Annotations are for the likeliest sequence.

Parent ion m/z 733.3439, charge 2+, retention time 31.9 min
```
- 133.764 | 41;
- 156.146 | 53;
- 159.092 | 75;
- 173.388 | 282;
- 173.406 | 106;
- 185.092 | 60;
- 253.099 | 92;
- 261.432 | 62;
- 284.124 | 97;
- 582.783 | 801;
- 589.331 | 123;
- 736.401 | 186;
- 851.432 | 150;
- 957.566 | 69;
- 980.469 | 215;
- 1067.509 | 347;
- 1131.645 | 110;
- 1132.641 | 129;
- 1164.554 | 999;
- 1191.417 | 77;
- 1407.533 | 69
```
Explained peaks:
y(10) 1164.554
y(10)^2 582.783
y(9) 1067.509
y(8) 980.469
y(6) 736.401
y(7) 851.432
y(5) 589.331
b(3)-H2O 284.124
int. PS 185.092
Assignment: DSVPSEDFSVVQ[+0.9840]R
Estimated confidence: 0.90
Elemental formula: C62H96N16O25; Theoretical neutral mass: 1464.6733 Da; Intensity explained: 72%; Protein: ABC1 atypical kinase-like domain-containing protein (ubiB1, A0A0D8FSK2); Protein positions: 142-154; Organism: Ferrimicrobium acidiphilum; Observed mass: 1464.673 Da; Residues whose order the peaks leave open: D1-V3, S9-R13

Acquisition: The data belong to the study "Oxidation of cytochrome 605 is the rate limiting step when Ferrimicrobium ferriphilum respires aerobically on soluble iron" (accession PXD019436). The biological source of the sample is Ferrimicrobium acidiphilum DSM 19497. Sample conditions: run type: fraction series; strain: DSM 19497; material: cells; fraction: basic reverse phase fraction 03. Proteins were subjected to digestion with trypsin. Instrument: Orbitrap Fusion (fragmentation by HCD).